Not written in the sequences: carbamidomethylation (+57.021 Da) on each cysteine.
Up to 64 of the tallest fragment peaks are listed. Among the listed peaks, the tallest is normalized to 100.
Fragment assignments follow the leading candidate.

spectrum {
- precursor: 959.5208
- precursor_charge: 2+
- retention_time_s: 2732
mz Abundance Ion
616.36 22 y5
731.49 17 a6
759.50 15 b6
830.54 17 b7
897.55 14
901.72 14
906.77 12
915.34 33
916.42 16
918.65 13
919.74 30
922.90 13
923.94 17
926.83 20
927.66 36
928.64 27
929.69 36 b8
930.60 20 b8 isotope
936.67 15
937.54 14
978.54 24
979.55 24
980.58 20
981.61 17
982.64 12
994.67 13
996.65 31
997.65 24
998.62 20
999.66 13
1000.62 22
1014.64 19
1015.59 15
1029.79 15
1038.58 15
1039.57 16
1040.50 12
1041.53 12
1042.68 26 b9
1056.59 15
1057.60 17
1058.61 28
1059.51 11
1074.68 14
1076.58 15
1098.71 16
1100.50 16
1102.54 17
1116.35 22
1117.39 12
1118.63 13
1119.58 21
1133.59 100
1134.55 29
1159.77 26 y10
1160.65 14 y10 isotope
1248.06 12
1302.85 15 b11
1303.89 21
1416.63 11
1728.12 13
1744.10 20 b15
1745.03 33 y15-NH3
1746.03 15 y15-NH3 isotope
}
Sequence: RQVFVEAVIMEVNLDR
Estimated probability: 90%
Alternative assignments: none
Modified residues: none
Precursor error: +6.7 ppm
Share of listed intensity explained: 22%
Backbone bonds with an ion: 6 of 15
From protein: General secretion pathway protein D (gspD, Q1D9E0)
Position in protein: 432-447

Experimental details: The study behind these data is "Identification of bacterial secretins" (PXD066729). Sample details: organism: Myxococcus xanthus; strain: DK1622; material: cell envelope. Peptides were produced with trypsin as the protease. Note that the data were acquired on LTQ Orbitrap Elite with CID fragmentation. Fragments were measured at unit resolution, so match them within 0.5 m/z.